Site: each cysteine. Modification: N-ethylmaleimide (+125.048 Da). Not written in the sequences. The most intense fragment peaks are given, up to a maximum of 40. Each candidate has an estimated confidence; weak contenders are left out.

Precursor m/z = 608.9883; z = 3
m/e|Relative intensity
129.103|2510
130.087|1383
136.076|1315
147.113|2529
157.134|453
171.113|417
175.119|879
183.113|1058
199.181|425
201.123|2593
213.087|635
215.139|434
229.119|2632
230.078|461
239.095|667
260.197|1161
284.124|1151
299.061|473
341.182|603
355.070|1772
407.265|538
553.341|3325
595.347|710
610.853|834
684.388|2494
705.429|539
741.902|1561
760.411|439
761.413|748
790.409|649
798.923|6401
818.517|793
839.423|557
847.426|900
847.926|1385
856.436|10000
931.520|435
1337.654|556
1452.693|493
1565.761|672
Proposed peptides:
- IDNDFDQRLLTSFLK (confident)
PTMs: none
Formula: C82H129N21O26
Error: +0.7 ppm
Matched intensity: 75%
Bonds covered: 10 of 14
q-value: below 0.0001
Observed mass: 1823.943 Da
Order not shown by the fragments: Q7-L10, T11-S12
Matched peaks:
147.11: y1
260.20: y2
407.27: y3
595.35: y5
553.34: y9 2+
610.85: y10 2+
684.39: y11 2+
741.90: y12 2+
798.92: y13 2+
856.44: y14 2+
229.12: b2
1565.76: b13
129.10: y1-H2O
130.09: y1-NH3
790.41: y13-NH3 2+
847.43: y14-H2O 2+
847.93: y14-NH3 2+
201.12: a2
215.14: internal LT
230.08: internal DN

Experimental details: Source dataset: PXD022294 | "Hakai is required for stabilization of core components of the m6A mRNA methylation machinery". Sample source (organism): Drosophila melanogaster. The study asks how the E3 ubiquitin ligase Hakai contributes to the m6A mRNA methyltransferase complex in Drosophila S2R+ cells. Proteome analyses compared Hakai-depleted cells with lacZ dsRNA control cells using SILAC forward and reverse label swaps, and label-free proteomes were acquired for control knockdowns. The sample: strain: S2R+; material: cells; genotype: control knockdown (lacZ dsRNA). Digestion of the proteins employed trypsin. These are HCD spectra acquired on Q Exactive Plus.